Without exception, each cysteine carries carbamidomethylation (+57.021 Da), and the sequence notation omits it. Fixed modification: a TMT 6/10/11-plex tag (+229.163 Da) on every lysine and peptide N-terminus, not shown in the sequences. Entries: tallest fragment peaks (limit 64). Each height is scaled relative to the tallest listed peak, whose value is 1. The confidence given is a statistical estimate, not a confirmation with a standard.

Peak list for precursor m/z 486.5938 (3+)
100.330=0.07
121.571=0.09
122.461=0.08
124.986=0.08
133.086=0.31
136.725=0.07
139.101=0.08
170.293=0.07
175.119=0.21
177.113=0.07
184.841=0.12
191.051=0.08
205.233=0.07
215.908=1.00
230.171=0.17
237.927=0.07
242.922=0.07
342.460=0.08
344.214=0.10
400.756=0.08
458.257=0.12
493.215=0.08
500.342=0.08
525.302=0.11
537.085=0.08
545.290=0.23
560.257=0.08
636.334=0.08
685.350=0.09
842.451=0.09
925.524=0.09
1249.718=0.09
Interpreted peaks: 175.119 -> y1, 842.451 -> y7, 344.214 -> b1, 458.257 -> b2, 545.290 -> b3, 685.350 -> b5-18, 230.171 -> tag ion
Best hit: NNSASTTQHLR
Reliability: 0.99
Calculated mass: 1456.7585 Da
Intensity explained: 24%
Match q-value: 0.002
From protein: Centrosomal protein of 192 kDa (CEP192, Q8TEP8)
Position in protein: 1791-1801
Neutral mass: 1456.760 Da
Residues the ladder does not order: S5-L10

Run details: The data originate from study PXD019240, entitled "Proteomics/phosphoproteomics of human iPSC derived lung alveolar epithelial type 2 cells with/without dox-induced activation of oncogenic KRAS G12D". The sample analysed here came from Homo sapiens. The sample: strain: iPSC line with NKX2-1 GFP and SFTPC tdTomato reporters; material: iPSC-derived alveolar epithelial type 2 cells; genotype: doxycycline-inducible KRAS G12D in AAVS1; extract: whole proteome; tmt mix: doxycycline vs vehicle. Cleavage enzyme: trypsin. Acquisition instrument: Q Exactive HF-X. Fragment m/z values are singly charged equivalents where a charge could be assigned, and as recorded otherwise.